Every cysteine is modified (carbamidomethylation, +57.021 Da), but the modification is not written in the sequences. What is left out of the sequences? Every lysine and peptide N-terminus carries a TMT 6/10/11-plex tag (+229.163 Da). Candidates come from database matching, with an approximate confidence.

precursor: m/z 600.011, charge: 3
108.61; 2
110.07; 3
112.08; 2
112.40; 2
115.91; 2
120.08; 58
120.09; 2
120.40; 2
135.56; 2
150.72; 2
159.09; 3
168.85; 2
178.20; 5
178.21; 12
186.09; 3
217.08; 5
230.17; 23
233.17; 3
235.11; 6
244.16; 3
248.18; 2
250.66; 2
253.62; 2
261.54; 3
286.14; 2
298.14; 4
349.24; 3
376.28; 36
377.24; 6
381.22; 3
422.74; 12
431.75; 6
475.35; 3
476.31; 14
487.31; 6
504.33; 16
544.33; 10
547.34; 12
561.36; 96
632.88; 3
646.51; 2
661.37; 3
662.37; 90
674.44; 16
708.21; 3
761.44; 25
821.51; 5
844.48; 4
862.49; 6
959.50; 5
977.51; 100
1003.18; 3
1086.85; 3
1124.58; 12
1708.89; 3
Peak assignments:
- y1, 376.28
- y2, 504.33
- y3, 561.36
- y4, 674.44
- y5, 821.51
- b1, 377.24
- b2, 476.31
- b3, 547.34
- b4, 662.37
- b5, 761.44
- b6, 862.49
- b7, 977.51
- b8, 1124.58
- y2-NH3, 487.31
- y2-NH3++, 244.16
- y3-NH3, 544.33
- b6-H2O, 844.48
- b7-H2O, 959.50
- a1, 349.24
- internal GQ, 186.09
- internal TD, 217.08
- internal VAD, 286.14
- immonium F, 120.08
- intact tag, 230.17
Putative peptide: FVADVTDFLGQK
Confidence: 99%
Modified residues: only the fixed ones
Chemical formula: C78[13C]8H134N16[15N]2O23
Theoretical neutral mass: 1797.0078 Da
Share of listed intensity explained: 84%
Backbone bonds with an ion: 11 of 11
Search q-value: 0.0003
Species: Felis catus
Precursor neutral mass: 1797.011 Da
Residues the ladder does not order: none

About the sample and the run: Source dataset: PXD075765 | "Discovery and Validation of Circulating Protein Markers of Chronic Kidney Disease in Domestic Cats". The analysed material came from Felis catus. The sample was digested using trypsin. Instrument used: Orbitrap Fusion Lumos.